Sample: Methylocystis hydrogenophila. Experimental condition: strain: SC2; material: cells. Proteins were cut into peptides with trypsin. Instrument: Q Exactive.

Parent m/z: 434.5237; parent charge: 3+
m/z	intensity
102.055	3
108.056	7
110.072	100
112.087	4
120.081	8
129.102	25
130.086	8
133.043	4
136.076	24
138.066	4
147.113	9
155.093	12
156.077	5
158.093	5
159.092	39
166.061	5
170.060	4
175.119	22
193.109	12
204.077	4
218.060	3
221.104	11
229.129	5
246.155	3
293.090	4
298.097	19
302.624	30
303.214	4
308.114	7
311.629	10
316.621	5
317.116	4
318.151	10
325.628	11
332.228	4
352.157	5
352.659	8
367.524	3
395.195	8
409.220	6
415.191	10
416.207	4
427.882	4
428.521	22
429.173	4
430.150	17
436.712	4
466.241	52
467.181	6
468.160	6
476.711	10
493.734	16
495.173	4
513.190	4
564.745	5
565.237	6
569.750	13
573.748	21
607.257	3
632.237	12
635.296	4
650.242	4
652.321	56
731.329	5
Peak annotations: 110.072 immonium H | 652.321 y5 | 466.241 y4 | 159.092 immonium W | 136.076 immonium Y | 175.119 y1 | 428.521 parent-H2O 3+ | 573.748 y10-H2O 2+ | 298.097 b2 | 493.734 y9-H2O 2+ | 632.237 b6-H2O | 325.628 b6 2+ | 318.151 y5-NH3 2+ | 395.195 y6 2+ | 409.220 y3 | 316.621 b6-H2O 2+ | 229.129 y2-NH3 | 158.093 y1-NH3 | 495.173 b5-H2O | 133.043 immonium C(cam) | 650.242 b6 | 513.190 b5 | 436.712 y7-H2O 2+ | 635.296 y5-NH3 | 112.087 immonium R-NH3 | 246.155 y2 | 218.060 internal-C(cam)G
Proposed sequence: HC(cam)GGTHWGYAR
Posterior probability: 0.99
Chemical formula: C56H76N20O15S; Backbone bonds with an ion: 7 of 10; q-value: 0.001; Observed mass: 1300.549 Da